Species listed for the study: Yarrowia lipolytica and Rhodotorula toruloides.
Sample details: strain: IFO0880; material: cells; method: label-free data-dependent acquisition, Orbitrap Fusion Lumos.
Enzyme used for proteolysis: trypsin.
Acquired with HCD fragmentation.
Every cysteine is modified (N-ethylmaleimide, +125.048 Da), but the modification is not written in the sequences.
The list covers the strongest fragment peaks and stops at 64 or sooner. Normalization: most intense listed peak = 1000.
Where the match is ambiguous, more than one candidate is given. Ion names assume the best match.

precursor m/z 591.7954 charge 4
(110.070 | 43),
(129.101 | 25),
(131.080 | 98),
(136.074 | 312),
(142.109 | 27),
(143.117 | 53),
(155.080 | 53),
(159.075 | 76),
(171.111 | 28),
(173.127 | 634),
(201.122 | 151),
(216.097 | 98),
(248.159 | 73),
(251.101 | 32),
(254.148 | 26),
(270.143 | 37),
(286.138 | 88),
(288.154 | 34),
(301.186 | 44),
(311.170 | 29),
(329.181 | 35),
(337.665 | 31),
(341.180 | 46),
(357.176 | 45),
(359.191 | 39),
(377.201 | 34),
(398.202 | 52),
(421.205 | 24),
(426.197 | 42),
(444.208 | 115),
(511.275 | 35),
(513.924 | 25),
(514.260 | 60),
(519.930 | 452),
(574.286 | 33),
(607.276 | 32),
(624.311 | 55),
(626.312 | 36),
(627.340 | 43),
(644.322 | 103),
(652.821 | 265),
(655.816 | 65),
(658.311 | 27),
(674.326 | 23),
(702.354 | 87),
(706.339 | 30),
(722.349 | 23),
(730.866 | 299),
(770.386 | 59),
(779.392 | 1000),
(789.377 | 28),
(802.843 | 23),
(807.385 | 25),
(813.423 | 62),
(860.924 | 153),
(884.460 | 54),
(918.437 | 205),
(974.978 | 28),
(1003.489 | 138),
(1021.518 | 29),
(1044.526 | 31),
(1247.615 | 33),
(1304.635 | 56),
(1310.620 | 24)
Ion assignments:
mz,ion
248.16,y2 +TK
377.20,y3 +E
514.26,y4 +H
627.34,y5 +L
813.42,y6 +W
884.46,y7 +A
1021.52,y8 +H
341.18,y8³⁺
1247.62,y10 +PE
624.31,y10²⁺
1304.64,y11 +G
652.82,y11²⁺
702.35,y12²⁺ +V
730.87,y13²⁺ +G
779.39,y14²⁺ +P
519.93,y14³⁺
860.92,y15²⁺ +Y
574.29,y15³⁺
918.44,y16²⁺ +D
974.98,y17²⁺ +L
1003.49,y18²⁺ +G
201.12,b2 +SI
288.15,b3 +S
359.19,b4 +A
644.32,b7 +GLD
807.39,b8 +Y
706.34,b20³⁺
129.10,y1-H2O
722.35,y13-NH3²⁺
770.39,y14-H2O²⁺
270.14,b3-H2O
398.20,b5-H2O
626.31,b7-H2O
789.38,b8-H2O
173.13,a2
131.08,int. SA-CO
143.12,int. GL-CO
155.08,int. PG
159.08,int. SA
171.11,int. GL
216.10,int. SAG
254.15,int. PGV
286.14,int. GLD
311.17,int. PGVG
329.18,int. ISAG
357.18,int. AGLD
110.07,H immonium
136.07,Y immonium
ID: SISAGLDYPGVGPEHAWLHETK (confident)
Mods: none
Chemical formula: C107H158N28O33
Calculated monoisotopic mass: 2363.1546 Da
Precursor error: -0.9 ppm
Explained intensity: 90%
Observed mass: 2363.152 Da
Order taken from the database: S1-I2, P13-E14, T21-K22